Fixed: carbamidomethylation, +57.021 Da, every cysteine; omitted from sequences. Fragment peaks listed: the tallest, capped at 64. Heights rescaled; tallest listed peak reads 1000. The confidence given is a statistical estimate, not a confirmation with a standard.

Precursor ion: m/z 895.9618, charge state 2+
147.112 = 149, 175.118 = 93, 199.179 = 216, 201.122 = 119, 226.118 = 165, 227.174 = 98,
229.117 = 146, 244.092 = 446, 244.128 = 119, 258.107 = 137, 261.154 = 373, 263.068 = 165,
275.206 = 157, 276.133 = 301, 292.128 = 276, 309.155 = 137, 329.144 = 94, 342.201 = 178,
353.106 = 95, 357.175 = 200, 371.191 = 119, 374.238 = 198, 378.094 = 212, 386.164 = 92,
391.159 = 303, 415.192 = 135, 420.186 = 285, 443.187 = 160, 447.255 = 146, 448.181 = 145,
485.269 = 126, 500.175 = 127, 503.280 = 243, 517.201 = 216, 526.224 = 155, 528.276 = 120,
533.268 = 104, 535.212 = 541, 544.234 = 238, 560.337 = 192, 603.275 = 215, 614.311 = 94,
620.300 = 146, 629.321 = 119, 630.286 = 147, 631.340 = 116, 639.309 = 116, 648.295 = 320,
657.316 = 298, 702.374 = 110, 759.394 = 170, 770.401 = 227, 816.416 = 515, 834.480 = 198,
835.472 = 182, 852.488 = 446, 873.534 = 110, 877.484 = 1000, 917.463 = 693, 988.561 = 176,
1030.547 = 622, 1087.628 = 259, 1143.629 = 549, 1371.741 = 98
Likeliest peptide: SGFQDIIITGGAQEINK (prob. 0.99)
Modifications: none | Calculated mass: 1789.9210 Da | Explained intensity: 57% | Bond coverage: 14 of 16 | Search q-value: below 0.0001 | Protein match: 3-oxoacyl-[acyl-carrier-protein] synthase 1 (Fjoh_1106, A5FKY0) | Position in protein: 179-195 | Protein's organism: Flavobacterium johnsoniae
Annotated peaks:
* 147.112 = y1
* 201.122 = internal DI-CO
* 229.117 = internal DI
* 244.092 = internal QD
* 244.128 = y2-NH3
* 258.107 = internal QE
* 261.154 = y2
* 276.133 = internal FQ
* 292.128 = b3
* 329.144 = internal AQE
* 357.175 = internal QDI
* 371.191 = internal QEI
* 374.238 = y3
* 386.164 = internal GAQE
* 391.159 = internal FQD
* 420.186 = b4
* 448.181 = internal GFQD
* 485.269 = y4-H2O
* 503.280 = y4
* 517.201 = b5-H2O
* 535.212 = b5
* 614.311 = y5-NH3
* 620.300 = a6
* 630.286 = b6-H2O
* 631.340 = y5
* 648.295 = b6
* 702.374 = y6
* 759.394 = y7
* 816.416 = y8
* 917.463 = y9
* 1030.547 = y10
* 1143.629 = y11
* 1371.741 = y13
Another precursor seems to contribute: LLDM[+15.9949]DVVDISIIGDKK (2+), giving b2 227.174, y2 275.206, b3 342.201, y4 447.255, y5 560.337, y8 873.534, y9 988.561, y10 1087.628

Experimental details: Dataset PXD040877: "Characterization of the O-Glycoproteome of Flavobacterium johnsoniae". The sample derives from Flavobacterium johnsoniae UW101. Cells fractionated into membrane, soluble and culture fluid; SDS-PAGE, 12 gel bands excised, in-gel trypsin digestion; label-free LC-MS/MS on Orbitrap Fusion Lumos. Experimental condition: strain: UW101; material: soluble fraction; extract: SDS-PAGE gel bands, trypsin digest. Cleavage enzyme: trypsin. Spectra from Orbitrap Fusion Lumos.